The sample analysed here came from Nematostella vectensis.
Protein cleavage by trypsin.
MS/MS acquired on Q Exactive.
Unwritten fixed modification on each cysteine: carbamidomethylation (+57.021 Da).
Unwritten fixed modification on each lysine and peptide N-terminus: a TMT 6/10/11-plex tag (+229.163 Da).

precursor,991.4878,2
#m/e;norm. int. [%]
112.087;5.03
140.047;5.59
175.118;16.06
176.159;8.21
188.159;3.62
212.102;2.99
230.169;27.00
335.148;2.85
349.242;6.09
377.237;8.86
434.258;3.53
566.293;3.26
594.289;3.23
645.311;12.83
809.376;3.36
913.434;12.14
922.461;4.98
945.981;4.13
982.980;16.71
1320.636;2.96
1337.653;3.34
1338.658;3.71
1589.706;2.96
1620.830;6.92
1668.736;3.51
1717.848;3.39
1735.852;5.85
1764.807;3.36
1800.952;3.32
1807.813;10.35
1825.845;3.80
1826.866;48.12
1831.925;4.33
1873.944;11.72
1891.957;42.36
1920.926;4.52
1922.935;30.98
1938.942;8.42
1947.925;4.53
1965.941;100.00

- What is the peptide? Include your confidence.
  FGCGTGICVRPNVCR
Certainty: 0.99

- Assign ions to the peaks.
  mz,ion
230.169,tag ion
982.980,precursor-NH3++
175.118,y1
645.311,y5
377.237,b1
349.242,a1
112.087,imm(R-NH3)
922.461,b7
1338.658,b10 isotope
434.258,b2
809.376,b6
1337.653,b10
566.293,a3
594.289,b3
1320.636,b10-NH3
335.148,y2

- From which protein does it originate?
  EGF-like domain-containing protein (NEMVEDRAFT_v1g24372, A7SBY7), residues 32 to 46.